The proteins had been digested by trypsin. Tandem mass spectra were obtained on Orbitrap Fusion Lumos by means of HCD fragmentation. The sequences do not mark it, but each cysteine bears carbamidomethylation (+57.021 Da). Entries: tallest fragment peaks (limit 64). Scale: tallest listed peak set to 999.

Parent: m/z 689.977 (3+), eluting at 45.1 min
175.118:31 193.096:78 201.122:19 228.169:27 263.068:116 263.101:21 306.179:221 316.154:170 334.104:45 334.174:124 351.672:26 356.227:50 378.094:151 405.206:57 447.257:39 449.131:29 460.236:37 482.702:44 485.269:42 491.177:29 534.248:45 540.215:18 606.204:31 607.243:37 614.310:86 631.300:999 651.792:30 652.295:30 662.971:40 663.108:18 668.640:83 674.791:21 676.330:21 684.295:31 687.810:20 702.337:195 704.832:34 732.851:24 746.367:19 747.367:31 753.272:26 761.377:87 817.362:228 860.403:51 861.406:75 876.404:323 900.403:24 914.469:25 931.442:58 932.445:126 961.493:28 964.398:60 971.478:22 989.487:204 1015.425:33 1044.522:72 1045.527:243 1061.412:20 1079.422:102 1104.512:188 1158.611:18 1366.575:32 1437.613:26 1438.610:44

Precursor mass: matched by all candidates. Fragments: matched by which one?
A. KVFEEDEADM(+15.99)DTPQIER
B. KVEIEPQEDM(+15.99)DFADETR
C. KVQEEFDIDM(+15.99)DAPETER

C, KVQEEFDIDM(+15.99)DAPETER.

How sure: 0.99
Identified fragments: y1 = 175.118; y3 = 405.206; y4 = 534.248; y5 = 631.300; y5++ = 316.154; y6 = 702.337; y6++ = 351.672; y7 = 817.362; y8 = 964.398; y8++ = 482.702; y9 = 1079.422; y9++ = 540.215; b2 = 228.169; b3 = 356.227; b4 = 485.269; b5 = 614.310; b6 = 761.377; b7 = 876.404; b8 = 989.487; b9 = 1104.512; b11 = 1366.575; b12 = 1437.613; y8-CH4SO = 900.403; y9-CH4SO = 1015.425; y9-H2O = 1061.412; b8-H2O = 971.478; b11-H2O++ = 674.791; a8 = 961.493; prec-CH4SO+++ = 668.640; prec-NH3+++ = 684.295; int. DM(+15.99) = 263.068; int. FD = 263.101; int. M(+15.99)DA = 334.104; int. DM(+15.99)D = 378.094; int. DM(+15.99)DA = 449.131; int. DIDM(+15.99) = 491.177; b12 M+1 = 1438.610